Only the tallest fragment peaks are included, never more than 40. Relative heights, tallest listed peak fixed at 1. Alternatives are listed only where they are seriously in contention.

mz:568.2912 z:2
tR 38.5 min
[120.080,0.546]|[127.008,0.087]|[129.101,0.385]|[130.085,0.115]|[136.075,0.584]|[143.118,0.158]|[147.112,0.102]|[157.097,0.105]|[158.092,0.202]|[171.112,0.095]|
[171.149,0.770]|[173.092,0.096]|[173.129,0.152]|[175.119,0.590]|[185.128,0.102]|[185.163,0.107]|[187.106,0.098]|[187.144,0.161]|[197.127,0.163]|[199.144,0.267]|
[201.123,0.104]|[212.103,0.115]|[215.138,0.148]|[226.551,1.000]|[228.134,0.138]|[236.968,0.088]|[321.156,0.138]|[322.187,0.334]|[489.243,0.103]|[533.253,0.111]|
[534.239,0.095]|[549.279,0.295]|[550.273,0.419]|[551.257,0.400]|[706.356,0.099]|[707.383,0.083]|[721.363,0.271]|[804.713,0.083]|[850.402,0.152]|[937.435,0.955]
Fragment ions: y1+ (175.119); y2+ (322.187); y4+ (551.257); y6+ (721.363); y7+ (850.402); y8+ (937.435); b2+ (199.144); y1-NH3+ (158.092); a2+ (171.149); internal GI-CO (143.118); internal GI (171.112); internal VS (187.106); internal IN (228.134); immonium F (120.080)
ID: VVSEGINDFR, 99%
Modified residues: none; Calculated mass: 1134.5669 Da; Matched intensity: 50%; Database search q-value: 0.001; Order not shown by the fragments: G5-I6, N7-D8

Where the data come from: Sample details: material: tomb wall material. The proteins had been digested by trypsin. Spectra were recorded on Orbitrap Exploris 480 using HCD fragmentation.